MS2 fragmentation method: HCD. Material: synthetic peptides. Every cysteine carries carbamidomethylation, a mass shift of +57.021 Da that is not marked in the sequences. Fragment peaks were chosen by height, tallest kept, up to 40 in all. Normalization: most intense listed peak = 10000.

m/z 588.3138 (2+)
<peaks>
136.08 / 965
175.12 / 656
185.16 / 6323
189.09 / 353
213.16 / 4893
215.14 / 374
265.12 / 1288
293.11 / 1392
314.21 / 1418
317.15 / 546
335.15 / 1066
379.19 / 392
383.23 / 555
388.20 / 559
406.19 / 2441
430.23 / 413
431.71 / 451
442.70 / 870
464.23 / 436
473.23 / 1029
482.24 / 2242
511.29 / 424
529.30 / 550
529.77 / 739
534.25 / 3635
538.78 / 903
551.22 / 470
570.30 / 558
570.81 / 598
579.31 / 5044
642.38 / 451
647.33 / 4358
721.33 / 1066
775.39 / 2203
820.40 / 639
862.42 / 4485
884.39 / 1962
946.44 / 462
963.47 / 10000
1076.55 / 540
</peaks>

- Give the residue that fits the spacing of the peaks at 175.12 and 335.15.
  The gap comes to 160.03. The residue that fits is cysteine (C) with carbamidomethylation, residue mass 160.03.

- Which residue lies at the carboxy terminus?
  Arginine (R).

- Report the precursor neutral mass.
  Neutral mass = 2 × (m/z − 1.00728) = 1174.613 Da.

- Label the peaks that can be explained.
  y1 +R	175.12
y2 +C	335.15
y3 +A	406.19
y4 +Q	534.25
y5 +L	647.33
y6 +Q	775.39
y6(2+)	388.20
y7 +S	862.42
y7(2+)	431.71
y8 +T	963.47
y8(2+)	482.24
y9 +L	1076.55
y9(2+)	538.78
b2 +VL	213.16
b3 +T	314.21
b5 +SQ	529.30
b6 +L	642.38
y8-17	946.44
y8-18(2+)	473.23
y9-18(2+)	529.77
b4-18	383.23
b5-18	511.29
a2	185.16
prec-18(2+)	579.31
int(TS)	189.09
int(LT)	215.14
int(TSQ)	317.15
int(LTSQ)	430.23

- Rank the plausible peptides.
  VLTSQLQACR
Confidence in the match: 99%

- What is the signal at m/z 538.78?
  The identity of the m/z 538.78 peak is y9(2+): the last 9 residues (LTSQLQACR), charge 2+.

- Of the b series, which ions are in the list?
  b2, b3, b5 and b6.

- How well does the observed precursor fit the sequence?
  Theory gives m/z 588.3137; the error is then +0.2 ppm.

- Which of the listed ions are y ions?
  y1, y2, y3, y4, y5, y6, y7, y8 and y9.